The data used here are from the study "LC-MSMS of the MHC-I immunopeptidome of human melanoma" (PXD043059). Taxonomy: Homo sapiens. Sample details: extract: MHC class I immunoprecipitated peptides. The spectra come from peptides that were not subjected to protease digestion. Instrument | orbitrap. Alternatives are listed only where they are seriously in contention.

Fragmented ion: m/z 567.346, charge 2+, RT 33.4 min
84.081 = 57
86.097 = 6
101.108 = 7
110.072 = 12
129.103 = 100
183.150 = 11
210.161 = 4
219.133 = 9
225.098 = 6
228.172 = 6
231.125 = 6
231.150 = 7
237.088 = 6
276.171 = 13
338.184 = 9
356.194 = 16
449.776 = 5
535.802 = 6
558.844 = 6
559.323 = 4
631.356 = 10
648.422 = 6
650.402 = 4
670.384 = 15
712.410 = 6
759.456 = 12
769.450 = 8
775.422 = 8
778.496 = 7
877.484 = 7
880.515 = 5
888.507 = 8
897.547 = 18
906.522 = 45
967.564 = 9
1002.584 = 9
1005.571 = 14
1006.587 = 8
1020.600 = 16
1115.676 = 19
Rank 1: KVFKFKHSL
P(correct): 99%
Calculated monoisotopic mass: 1132.6757 Da
Matched intensity: 49%
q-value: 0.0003
Species: Homo sapiens
Order taken from the database: none
Ion assignments:
84.081 = 57 "Imm-K-NH3"
86.097 = 6 "Imm-L/I"
101.108 = 7 "a1"
110.072 = 12 "Imm-H"
129.103 = 100 "unknown"
183.150 = 11 "unknown"
210.161 = 4 "b2-H2O"
219.133 = 9 "y2"
225.098 = 6 "unknown"
228.172 = 6 "b2"
231.125 = 6 "unknown"
231.150 = 7 "unknown"
237.088 = 6 "unknown"
276.171 = 13 "unknown"
338.184 = 9 "y3-H2O"
356.194 = 16 "y3"
449.776 = 5 "b7-NH3++"
535.802 = 6 "unknown"
558.844 = 6 "unknown"
559.323 = 4 "unknown"
631.356 = 10 "y5"
648.422 = 6 "unknown"
650.402 = 4 "b5"
670.384 = 15 "unknown"
712.410 = 6 "unknown"
759.456 = 12 "y6"
769.450 = 8 "unknown"
775.422 = 8 "unknown"
778.496 = 7 "b6"
877.484 = 7 "unknown"
880.515 = 5 "unknown"
888.507 = 8 "y7-H2O"
897.547 = 18 "b7-H2O"
906.522 = 45 "y7"
967.564 = 9 "unknown"
1002.584 = 9 "b8"
1005.571 = 14 "y8"
1006.587 = 8 "unknown"
1020.600 = 16 "unknown"
1115.676 = 19 "unknown"